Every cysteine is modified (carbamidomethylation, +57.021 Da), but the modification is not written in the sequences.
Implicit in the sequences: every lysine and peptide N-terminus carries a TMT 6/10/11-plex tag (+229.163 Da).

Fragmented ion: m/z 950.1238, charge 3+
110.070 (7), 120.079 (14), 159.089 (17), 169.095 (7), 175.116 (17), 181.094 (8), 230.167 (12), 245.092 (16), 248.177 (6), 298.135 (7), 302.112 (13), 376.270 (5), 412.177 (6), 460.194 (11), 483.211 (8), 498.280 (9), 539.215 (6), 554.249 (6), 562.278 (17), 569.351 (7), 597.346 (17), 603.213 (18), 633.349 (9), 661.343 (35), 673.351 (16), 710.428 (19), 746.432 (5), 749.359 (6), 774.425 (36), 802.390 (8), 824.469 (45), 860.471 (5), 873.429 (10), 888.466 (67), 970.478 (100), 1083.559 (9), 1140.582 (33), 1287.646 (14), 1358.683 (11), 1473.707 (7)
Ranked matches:
1) GM[Oxidation]QVINPM[Oxidation]GWDAFGLPAENAAIER (confidence 0.99)
Modifications: oxidation on M2 and oxidation on M8
Molecular formula: C122[13C]4H195N32[15N]O38S2
Error: -13.7 ppm
From protein: Probable leucine--tRNA ligase, mitochondrial (Lars2, Q8VDC0)
Location: 118-141
Species: Mus musculus
Precursor neutral mass: 2847.350 Da
Stretches of unproven order: G1-Q3, P7-W10, N19-E23
Ion assignments:
175.116,y1
673.351,y6
802.390,y7
873.429,y8
970.478,y9
1083.559,y10
1140.582,y11
1287.646,y12
1358.683,y13
1473.707,y14
562.278,b3
661.343,b4
774.425,b5
888.466,b6
498.280,b3-CH4SO
597.346,b4-CH4SO
710.428,b5-CH4SO
824.469,b6-CH4SO
633.349,a4
746.432,a5
860.471,a6
169.095,int(PA)
245.092,int(PM[Oxidation])
298.135,int(PAE)
302.112,int(PM[Oxidation]G)
412.177,int(PAEN)
483.211,int(PAENA)
554.249,int(PAENAA)
603.213,int(PM[Oxidation]GWD)
120.079,imm. F
159.089,imm. W
230.167,tag ion

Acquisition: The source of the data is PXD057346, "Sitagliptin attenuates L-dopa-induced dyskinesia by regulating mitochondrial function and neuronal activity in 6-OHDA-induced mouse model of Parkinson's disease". Organism(s): Mus musculus. Sample conditions: run type: fraction series; material: striatum; mixed conditions: vehicle + L-dopa and sitagliptin + L-dopa; fraction: fraction 11. Proteolytic enzyme: trypsin. Spectra were recorded on Orbitrap Exploris 240 using HCD fragmentation.